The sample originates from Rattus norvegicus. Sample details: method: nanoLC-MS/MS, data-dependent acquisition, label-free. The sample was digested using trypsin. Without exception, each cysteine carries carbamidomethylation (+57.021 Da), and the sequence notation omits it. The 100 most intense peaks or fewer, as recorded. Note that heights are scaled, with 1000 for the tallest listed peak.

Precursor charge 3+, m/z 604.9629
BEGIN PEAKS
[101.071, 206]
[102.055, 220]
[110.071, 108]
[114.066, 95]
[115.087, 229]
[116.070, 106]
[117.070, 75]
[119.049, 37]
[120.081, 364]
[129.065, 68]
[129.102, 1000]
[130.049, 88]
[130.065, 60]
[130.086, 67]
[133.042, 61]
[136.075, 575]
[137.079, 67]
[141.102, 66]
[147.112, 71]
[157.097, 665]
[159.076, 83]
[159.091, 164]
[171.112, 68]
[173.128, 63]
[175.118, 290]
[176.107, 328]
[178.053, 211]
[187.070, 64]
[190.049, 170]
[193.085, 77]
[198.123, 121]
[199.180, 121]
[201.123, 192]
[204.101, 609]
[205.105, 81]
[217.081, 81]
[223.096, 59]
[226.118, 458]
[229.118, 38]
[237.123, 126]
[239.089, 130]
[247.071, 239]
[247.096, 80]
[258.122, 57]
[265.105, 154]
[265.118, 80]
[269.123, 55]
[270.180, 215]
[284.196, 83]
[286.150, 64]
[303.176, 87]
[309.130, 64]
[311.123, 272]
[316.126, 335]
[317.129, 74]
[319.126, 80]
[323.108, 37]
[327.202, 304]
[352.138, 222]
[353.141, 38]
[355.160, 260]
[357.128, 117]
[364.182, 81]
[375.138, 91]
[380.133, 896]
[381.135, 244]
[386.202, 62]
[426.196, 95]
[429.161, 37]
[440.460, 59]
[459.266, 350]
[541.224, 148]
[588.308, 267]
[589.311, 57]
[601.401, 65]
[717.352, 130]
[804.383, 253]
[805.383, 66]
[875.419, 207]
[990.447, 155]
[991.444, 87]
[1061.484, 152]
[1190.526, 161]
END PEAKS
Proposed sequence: [Carbamyl]-LLGAPQEADASEEGVQR (probable, 85%)
Modified residues: carbamylation on the N-terminus
Chemical formula: C74H121N23O30
Mass error: +1.0 ppm
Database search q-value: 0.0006
Measured neutral mass: 1811.867 Da
Order not shown by the fragments: A4-Q6, G14-V15
Interpreted peaks:
101.071: Imm-Q
102.055: Imm-E
129.102: a_1
157.097: b_1
175.118: y_1
226.118: GAP internal
270.180: b_2
286.150: y_2-NH3
303.176: y_2
327.202: b_3
355.160: PQE internal
426.196: APQE internal
459.266: y_4
541.224: PQEAD internal
588.308: y_5
589.311: y_5 isotope
717.352: y_6
804.383: y_7
805.383: y_7 isotope
875.419: y_8
990.447: y_9
991.444: y_9 isotope
1061.484: y_10
1190.526: y_11